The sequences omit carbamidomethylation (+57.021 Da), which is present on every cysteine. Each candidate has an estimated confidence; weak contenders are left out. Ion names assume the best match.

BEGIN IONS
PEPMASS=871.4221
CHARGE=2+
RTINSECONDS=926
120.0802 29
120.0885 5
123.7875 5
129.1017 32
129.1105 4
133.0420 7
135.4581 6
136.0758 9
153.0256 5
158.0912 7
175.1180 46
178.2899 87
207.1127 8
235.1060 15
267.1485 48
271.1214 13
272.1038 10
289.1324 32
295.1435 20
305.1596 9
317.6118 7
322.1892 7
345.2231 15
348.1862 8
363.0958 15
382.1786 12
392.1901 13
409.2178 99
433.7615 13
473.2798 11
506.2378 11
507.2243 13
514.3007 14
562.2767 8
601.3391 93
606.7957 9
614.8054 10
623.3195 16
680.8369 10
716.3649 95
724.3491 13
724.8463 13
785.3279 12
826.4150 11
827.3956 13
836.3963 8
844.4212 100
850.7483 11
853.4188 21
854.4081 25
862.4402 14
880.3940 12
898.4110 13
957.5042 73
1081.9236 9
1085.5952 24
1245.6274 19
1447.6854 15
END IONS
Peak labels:
ion	m/z
y1	175.1180
y3	345.2231
y4	473.2798
y6	601.3391
y7	716.3649
y8	844.4212
y9	957.5042
y10	1085.5952
y11	1245.6274
y11++	623.3195
y12++	680.8369
y13	1447.6854
y13++	724.3491
b2	295.1435
b3	382.1786
b6	785.3279
b7	898.4110
y1-NH3	158.0912
y8-NH3	827.3956
y11-NH3++	614.8054
b7-H2O	880.3940
a2	267.1485
FS-CO internal	207.1127
FS internal	235.1060
CK internal	289.1324
SDC internal	363.0958
F immonium	120.0802
C(cam) immonium	133.0420
y13++ M+1	724.8463
Candidates:
* FFSDCKIQN[Deamidated]GAQGIR: 99%
Modifications: deamidation on N9; Formula: C75H116N22O24S; Monoisotopic mass: 1740.8254 Da; Precursor error: +2.5 ppm; Cleavages seen: 11 of 14; Protein: Heterogeneous nuclear ribonucleoprotein H (Hnrnph1, O35737); Residues whose order the peaks leave open: G10-A11, G13-I14

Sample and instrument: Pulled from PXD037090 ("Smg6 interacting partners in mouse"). Species of origin: Mus musculus. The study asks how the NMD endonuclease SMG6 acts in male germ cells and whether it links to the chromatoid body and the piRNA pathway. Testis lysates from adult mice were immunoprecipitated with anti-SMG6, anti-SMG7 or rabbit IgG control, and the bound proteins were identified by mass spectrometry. Sample conditions: material: chromatoid body from testis; genotype: Smg6 germ-cell conditional knockout (Ngn3-Cre); extract: DDX4 immunoprecipitation (chromatoid body isolation). The protease used was trypsin. Mass spectrometer: LTQ Orbitrap Elite. Fragmentation method: HCD.